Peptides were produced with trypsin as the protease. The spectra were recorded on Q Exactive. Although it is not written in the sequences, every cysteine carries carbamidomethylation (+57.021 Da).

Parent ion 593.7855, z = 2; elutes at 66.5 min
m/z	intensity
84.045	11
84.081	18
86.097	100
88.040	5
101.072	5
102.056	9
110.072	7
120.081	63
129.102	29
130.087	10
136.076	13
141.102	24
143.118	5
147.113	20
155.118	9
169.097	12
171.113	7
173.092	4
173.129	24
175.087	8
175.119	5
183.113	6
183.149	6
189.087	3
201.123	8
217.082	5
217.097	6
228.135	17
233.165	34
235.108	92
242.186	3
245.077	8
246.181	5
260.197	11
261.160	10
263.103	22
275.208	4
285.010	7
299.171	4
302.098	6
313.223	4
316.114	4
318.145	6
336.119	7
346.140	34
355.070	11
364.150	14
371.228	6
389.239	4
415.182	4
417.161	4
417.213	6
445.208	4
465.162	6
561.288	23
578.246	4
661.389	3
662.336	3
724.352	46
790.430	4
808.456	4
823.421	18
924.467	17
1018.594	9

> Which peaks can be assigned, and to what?
147.113 (y1); 260.197 (y2); 389.239 (y3); 561.288 (y5); 724.352 (y6); 823.421 (y7); 924.467 (y8); 263.103 (b2); 364.150 (b3); 129.102 (y1-H2O); 130.087 (y1-NH3); 242.186 (y2-H2O); 371.228 (y3-H2O); 346.140 (b3-H2O); 445.208 (b4-H2O); 88.040 (a1); 235.108 (a2); 173.129 (internal TV-CO); 183.113 (internal TV-H2O); 201.123 (internal TV); 217.082 (internal DE-CO); 245.077 (internal DE); 302.098 (internal GDE); 336.119 (internal YGD); 415.182 (internal GDEL); 465.162 (internal YGDE); 84.045 (imm(E-H2O)); 84.081 (imm(K-NH3)); 86.097 (imm(L/I)); 102.056 (imm(E)); 120.081 (imm(F)); 136.076 (imm(Y))

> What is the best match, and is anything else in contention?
{"DFTVYGDELK": "99%"}